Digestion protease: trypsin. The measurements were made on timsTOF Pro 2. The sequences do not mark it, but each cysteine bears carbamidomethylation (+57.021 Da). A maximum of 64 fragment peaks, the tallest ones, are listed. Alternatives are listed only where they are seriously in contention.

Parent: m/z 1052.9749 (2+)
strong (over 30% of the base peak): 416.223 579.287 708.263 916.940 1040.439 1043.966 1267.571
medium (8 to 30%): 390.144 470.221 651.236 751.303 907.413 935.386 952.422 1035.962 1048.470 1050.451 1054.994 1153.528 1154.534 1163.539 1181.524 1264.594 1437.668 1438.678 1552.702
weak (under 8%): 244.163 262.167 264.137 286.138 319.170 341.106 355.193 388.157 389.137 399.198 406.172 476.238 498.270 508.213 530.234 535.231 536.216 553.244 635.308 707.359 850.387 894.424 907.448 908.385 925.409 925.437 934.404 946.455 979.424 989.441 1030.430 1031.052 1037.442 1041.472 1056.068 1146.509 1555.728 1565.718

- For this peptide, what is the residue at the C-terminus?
  Arginine, symbol R.

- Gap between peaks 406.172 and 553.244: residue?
  The gap equals 147.072 and corresponds to phenylalanine (F), which has a residue mass of 147.068.

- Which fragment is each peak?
  y3 = 319.170, y4 = 416.223, y5 = 579.287, y6 = 707.359, y7 = 925.409, y8 = 1040.439, y9 = 1153.528, y10 = 1267.571, y12 = 1437.668, y13 = 1552.702, y14²⁺ = 850.387, y15²⁺ = 907.413, b3 = 406.172, b4 = 553.244, b8 = 952.422, y4-NH3 = 399.198, y7-NH3 = 908.385, b3-H2O = 388.157, b4-H2O = 535.231, b4-NH3 = 536.216, b5-NH3 = 651.236, b6-NH3 = 708.263, b8-H2O = 934.404, b8-NH3 = 935.386, b9-NH3 = 1048.470, a2 = 264.137, precursor-H2O²⁺ = 1043.966, DGL internal = 286.138, y9 isotope = 1154.534, y12 isotope = 1438.678

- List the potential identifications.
  QYNFDGLNLDW[+31.9898]QYPGSR, highly likely, 90%

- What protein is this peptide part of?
  Chitinase-like protein 3 (Chil3, O35744), residues 129 to 145 (other genes whose proteins hold it: 1).